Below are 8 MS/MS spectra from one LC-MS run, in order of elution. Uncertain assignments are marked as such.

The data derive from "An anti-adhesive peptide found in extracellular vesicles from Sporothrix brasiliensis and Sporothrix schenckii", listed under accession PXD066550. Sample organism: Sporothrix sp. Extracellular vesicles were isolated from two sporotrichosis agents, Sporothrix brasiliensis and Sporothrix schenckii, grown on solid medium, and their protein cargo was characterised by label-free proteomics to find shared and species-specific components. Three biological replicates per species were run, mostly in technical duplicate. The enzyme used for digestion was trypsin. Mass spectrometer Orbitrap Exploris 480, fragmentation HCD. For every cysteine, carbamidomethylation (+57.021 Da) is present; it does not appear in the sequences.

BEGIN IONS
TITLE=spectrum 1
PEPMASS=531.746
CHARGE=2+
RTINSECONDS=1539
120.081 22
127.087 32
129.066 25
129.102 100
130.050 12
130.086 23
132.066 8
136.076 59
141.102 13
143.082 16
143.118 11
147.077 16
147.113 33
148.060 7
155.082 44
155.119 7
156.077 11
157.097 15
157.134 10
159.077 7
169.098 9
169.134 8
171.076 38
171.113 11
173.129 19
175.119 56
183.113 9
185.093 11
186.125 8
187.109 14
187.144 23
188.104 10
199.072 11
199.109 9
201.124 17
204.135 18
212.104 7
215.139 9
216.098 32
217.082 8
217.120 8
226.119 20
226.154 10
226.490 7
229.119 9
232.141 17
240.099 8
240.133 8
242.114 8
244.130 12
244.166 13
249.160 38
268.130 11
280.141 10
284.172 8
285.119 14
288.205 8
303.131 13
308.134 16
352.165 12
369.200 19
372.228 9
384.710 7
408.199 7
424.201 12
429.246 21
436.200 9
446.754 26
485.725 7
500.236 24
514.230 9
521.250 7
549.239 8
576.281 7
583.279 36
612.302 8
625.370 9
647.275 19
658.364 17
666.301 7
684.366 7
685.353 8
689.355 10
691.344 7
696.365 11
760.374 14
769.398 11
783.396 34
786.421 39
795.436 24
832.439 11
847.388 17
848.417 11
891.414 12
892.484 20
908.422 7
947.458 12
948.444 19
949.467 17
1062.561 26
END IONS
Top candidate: TNSLM(ox)MHGR
Match confidence: 95%
Modifications: oxidation on M5
Intensity explained: 20%
Order not fixed by the main ion series: T1-N2
Peaks accounted for:
y_1 175.119
a_2 188.104
b_2-NH3 199.072
b_2 216.098
y_2 232.141
b_3-H2O 285.119
b_3 303.131
y_3 369.200
y_7^2 424.201
y_4 500.236
y_5-CH4SO 583.279
y_5 647.275
y_6-CH4SO 696.365
y_7-CH4SO 783.396
y_7 847.388

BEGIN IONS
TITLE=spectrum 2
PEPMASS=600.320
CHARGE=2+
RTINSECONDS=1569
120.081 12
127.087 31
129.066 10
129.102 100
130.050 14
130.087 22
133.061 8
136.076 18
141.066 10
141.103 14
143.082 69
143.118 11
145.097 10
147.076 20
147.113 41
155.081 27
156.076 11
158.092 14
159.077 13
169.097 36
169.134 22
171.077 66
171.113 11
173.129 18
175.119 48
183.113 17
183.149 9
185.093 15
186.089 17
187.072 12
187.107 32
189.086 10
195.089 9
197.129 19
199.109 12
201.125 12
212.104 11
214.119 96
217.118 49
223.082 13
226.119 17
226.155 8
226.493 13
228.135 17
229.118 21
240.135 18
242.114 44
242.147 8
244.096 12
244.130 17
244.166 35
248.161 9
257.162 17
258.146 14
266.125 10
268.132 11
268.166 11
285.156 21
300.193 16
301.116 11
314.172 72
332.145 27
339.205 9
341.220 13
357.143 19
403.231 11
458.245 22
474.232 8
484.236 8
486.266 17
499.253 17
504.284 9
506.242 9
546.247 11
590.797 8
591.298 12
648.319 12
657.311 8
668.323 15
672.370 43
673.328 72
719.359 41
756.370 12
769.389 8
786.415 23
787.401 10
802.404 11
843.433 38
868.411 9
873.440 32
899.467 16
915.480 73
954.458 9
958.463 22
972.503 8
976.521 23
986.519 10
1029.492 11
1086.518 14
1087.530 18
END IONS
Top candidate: AAAAPVAAAEETK
Match confidence: 99%
Modifications: none
Intensity explained: 25%
From protein: 60S acidic ribosomal protein P0 (RPP0, A0ABP0BDG4)
Order not fixed by the main ion series: P5-V6
Peaks accounted for:
y_1-H2O 129.102
y_1-NH3 130.087
b_2 143.082
y_1 147.113
b_3 214.119
y_2 248.161
a_4 257.162
b_4 285.156
y_9^2 458.245
y_4 506.242
y_6 648.319
y_7 719.359
y_9 915.480
y_10 986.519

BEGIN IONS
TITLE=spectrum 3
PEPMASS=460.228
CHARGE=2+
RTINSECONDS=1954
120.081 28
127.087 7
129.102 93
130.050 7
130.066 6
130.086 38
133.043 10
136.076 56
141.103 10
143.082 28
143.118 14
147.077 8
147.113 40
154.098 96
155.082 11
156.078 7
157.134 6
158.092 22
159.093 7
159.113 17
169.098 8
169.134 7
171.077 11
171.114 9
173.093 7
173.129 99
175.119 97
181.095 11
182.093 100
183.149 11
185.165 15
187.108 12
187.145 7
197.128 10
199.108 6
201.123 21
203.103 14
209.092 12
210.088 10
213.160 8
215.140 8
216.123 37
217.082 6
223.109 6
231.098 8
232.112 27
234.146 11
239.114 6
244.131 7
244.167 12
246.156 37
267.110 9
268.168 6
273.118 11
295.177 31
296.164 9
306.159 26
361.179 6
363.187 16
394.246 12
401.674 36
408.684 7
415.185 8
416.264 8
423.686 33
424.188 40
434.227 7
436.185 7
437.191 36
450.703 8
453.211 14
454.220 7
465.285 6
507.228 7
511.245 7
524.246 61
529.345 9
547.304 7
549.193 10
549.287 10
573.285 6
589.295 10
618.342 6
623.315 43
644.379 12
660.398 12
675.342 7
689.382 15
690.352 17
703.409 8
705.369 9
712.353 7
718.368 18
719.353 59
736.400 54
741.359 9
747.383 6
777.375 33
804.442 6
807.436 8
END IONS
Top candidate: (carb)-VSELTGDR
Match confidence: 40%
Alternatives: AASSGGPGTSK - 20%
Peaks accounted for (best match):
b_1 143.082
y_1-NH3 158.092
y_1 175.119
y_2-NH3 273.118
b_5 573.285
y_7 777.375

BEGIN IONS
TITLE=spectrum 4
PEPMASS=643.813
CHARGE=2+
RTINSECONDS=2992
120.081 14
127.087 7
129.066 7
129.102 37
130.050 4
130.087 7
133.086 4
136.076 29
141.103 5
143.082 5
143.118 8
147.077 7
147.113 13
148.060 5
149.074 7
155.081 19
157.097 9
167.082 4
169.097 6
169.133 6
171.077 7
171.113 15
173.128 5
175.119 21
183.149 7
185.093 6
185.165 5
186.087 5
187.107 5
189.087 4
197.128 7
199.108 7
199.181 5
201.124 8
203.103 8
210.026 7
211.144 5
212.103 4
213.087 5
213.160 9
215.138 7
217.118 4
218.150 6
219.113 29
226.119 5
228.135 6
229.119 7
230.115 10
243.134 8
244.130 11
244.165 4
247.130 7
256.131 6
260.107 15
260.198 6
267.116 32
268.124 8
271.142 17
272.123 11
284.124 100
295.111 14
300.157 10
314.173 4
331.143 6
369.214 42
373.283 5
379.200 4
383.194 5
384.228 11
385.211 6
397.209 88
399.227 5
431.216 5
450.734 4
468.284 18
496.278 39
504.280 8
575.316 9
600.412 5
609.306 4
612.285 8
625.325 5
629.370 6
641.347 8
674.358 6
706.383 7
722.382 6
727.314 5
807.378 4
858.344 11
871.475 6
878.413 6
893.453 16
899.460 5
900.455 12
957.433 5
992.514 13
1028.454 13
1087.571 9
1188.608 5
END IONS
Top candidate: YMVGNFASAQAK
Match confidence: 95%
Modifications: none
Intensity explained: 19%
Order not fixed by the main ion series: Y1-M2, G4-N5, S8-Q10
Peaks accounted for:
Imm-F 120.081
y_1-H2O 129.102
y_1-NH3 130.087
Imm-Y 136.076
y_1 147.113
y_2-NH3 201.124
y_2 218.150
a_2 267.116
b_2 295.111
y_5 504.280
y_6 575.316
y_7 722.382
y_9 893.453
y_10 992.514

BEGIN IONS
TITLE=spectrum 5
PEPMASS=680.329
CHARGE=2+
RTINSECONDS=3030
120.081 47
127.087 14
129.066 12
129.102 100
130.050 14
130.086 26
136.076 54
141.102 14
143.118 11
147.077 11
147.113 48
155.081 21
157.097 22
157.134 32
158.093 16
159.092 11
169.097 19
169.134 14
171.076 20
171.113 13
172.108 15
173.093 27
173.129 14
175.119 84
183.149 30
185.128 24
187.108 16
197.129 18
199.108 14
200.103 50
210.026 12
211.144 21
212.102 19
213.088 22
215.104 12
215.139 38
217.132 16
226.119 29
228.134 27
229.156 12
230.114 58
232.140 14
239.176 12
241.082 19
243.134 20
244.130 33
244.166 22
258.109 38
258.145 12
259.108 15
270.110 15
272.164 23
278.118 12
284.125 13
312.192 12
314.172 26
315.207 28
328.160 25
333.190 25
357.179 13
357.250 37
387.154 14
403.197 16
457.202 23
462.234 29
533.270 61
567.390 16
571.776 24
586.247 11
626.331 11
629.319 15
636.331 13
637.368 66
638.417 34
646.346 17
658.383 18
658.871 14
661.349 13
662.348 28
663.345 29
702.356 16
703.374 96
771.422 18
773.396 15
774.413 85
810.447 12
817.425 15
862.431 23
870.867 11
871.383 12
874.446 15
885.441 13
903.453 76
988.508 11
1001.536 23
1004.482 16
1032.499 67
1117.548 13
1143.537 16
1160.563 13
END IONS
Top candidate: (carb)-GVQEEAGLAETGR
Match confidence: 90%
Modifications: carbamylation on the N-terminus
Intensity explained: 35%
Order not fixed by the main ion series: G1-V2
Peaks accounted for:
y_1-NH3 158.093
a_2 172.108
y_1 175.119
b_2 200.103
y_2 232.140
int(EAG) 258.109
int(LAE) 314.172
b_3 328.160
y_3 333.190
int(VQE) 357.179
int(QEE) 387.154
b_4 457.202
y_4 462.234
y_5 533.270
y_11-H2O^2 571.776
b_5 586.247
y_6-NH3 629.319
y_6 646.346
y_7 703.374
y_8 774.413
y_9-H2O 885.441
y_9 903.453
y_10 1032.499
y_11-NH3 1143.537
y_11 1160.563

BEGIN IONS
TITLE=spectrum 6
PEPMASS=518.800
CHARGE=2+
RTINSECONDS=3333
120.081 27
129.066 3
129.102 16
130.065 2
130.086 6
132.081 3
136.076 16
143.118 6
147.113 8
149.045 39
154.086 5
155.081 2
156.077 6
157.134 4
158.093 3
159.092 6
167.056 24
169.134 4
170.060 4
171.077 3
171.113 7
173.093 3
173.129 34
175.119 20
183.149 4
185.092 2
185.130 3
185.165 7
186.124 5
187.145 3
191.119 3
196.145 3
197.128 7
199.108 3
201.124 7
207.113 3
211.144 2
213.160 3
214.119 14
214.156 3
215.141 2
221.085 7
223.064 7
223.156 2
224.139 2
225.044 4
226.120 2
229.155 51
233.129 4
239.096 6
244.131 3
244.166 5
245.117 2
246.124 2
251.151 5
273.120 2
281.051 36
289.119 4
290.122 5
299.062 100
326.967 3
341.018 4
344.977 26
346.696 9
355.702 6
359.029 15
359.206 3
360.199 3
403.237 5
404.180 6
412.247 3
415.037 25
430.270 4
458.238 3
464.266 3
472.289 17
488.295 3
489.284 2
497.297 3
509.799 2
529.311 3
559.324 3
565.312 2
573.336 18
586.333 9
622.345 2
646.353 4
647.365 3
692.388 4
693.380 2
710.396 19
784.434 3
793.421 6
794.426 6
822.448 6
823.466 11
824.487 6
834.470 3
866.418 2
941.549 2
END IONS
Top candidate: (carb)-GILHTPISR
Match confidence: 70%
Peaks accounted for:
y_1-NH3 158.093
y_1 175.119
a_2 186.124
b_2 214.119
y_6-H2O^2 346.696
y_6^2 355.702
y_7-H2O^2 403.237
y_7^2 412.247
b_4 464.266
y_4 472.289
precursor-H2O^2 509.799
b_5 565.312
y_5 573.336
y_6-H2O 692.388
y_6 710.396

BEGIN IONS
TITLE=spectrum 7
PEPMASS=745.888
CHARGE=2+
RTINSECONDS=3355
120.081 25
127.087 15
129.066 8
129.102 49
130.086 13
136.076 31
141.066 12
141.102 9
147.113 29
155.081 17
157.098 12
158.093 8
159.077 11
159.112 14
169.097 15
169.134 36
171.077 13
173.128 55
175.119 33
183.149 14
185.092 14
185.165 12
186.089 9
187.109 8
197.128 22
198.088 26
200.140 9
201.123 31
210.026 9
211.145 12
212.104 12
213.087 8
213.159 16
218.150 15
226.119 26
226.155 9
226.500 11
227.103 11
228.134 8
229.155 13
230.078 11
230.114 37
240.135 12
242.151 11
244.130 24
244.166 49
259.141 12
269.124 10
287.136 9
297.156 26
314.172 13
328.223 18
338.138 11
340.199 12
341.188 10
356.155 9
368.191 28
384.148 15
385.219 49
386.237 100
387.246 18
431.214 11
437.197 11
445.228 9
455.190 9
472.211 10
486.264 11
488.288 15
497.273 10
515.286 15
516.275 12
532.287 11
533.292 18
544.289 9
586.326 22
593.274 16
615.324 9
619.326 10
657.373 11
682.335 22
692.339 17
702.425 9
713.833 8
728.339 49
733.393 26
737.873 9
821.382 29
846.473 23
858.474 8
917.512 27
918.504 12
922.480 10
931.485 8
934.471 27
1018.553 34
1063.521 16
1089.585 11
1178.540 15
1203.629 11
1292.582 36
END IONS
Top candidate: GTGANATALFAEPAAK picked at isotope +1
Match confidence: 99%
Modifications: none
Intensity explained: 37%
Order not fixed by the main ion series: G1-T2, G3-A4, P13-A14
Peaks accounted for:
Imm-F 120.081
y_1-H2O 129.102
y_1-NH3 130.086
b_2-H2O 141.066
y_1 147.113
b_2 159.077
b_3-H2O 198.088
y_2-H2O 200.140
y_2-NH3 201.123
int(TGA-H2O) 212.104
y_2 218.150
int(ATA-H2O) 226.119
int(TGA) 230.114
int(PAA) 240.135
int(ATA) 244.130
a_4 259.141
b_4-H2O 269.124
b_4 287.136
b_5-NH3 384.148
y_4 386.237
b_6-NH3 455.190
b_6 472.211
y_5-H2O 497.273
y_5 515.286
y_6 586.326
y_7 733.393
y_8 846.473
y_9 917.512
y_10 1018.553
y_11 1089.585
y_12 1203.629

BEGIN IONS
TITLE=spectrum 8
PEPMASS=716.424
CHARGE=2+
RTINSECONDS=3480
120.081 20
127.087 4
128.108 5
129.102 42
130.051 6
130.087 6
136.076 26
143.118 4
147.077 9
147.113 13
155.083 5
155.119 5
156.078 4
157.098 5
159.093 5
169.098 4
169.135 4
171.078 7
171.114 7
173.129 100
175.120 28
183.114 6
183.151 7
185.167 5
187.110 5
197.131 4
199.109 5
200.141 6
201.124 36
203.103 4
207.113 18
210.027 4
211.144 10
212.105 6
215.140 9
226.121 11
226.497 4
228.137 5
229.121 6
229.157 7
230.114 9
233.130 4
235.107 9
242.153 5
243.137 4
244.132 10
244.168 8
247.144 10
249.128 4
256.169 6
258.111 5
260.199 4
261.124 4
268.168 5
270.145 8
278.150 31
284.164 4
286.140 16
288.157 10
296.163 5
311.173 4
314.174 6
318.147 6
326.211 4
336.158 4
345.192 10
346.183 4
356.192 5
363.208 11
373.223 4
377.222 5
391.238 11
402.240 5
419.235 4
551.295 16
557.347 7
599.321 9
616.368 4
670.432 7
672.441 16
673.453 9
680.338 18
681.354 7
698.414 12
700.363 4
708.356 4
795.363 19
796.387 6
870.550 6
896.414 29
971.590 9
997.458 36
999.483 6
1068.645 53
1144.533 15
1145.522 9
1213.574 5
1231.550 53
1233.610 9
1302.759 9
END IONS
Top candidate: KAYPTSLILAPTR picked at isotope +1
Match confidence: 99%
Modifications: none
Intensity explained: 18%
Order not fixed by the main ion series: S6-L7, L9-A10, P11-T12
Peaks accounted for:
Imm-Y 136.076
y_1 175.120
b_2-NH3 183.114
b_2 200.141
b_3-H2O 345.192
b_3-NH3 346.183
y_3-NH3 356.192
b_3 363.208
y_3 373.223
y_5 557.347
y_11^2 616.368
y_6 670.432
y_8 870.550
y_9 971.590
y_10 1068.645
y_12 1302.759